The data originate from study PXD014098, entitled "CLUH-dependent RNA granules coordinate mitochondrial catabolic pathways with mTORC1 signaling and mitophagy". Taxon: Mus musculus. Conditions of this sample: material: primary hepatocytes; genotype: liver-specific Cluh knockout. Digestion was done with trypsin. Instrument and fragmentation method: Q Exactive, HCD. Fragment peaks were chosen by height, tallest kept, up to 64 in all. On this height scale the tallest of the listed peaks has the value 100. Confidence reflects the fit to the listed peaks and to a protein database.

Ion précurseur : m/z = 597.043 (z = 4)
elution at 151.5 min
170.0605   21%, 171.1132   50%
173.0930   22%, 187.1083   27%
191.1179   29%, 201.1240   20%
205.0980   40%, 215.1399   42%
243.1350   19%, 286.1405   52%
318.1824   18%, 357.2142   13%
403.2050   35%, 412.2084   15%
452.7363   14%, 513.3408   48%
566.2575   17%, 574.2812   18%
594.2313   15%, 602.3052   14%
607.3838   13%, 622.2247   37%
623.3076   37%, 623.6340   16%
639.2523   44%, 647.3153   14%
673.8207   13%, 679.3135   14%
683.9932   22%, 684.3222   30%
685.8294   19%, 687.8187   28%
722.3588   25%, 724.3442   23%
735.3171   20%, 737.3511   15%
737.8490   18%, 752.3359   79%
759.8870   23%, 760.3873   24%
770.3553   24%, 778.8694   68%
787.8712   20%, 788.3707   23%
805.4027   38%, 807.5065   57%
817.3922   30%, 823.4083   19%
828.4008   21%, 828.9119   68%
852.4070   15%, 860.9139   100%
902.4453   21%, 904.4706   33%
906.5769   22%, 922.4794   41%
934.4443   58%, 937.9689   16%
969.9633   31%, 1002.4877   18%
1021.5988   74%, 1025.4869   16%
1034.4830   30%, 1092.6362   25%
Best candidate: FGIEAFSDC[Carbamidomethyl]LRYEM[Oxidation]HPLGVK, fairly confident
Modifications: carbamidomethylation on C9 and oxidation on M14
Formula: C107H161N27O31S2
Monoisotopic mass: 2384.1293 Da
Explained intensity: 33%
Bond coverage: 8 of 19
Species: Mus musculus
Measured neutral mass: 2384.143 Da
Residues whose order the peaks leave open: F1-G2, C9-H15, P16-K20
Interpreted peaks: 513.3408 -> y5, 759.8870 -> y12^2, 817.3922 -> y13^2, 860.9139 -> y14^2, 574.2812 -> y14^3, 934.4443 -> y15^2, 623.3076 -> y15^3, 969.9633 -> y16^2, 1034.4830 -> y17^2, 205.0980 -> b2, 318.1824 -> b3, 828.9119 -> y14-CH4SO^2, 852.4070 -> y14-NH3^2, 902.4453 -> y15-CH4SO^2, 937.9689 -> y16-CH4SO^2, 1002.4877 -> y17-CH4SO^2, 1025.4869 -> y17-H2O^2, 647.3153 -> b6-H2O, 760.3873 -> y12^2 13C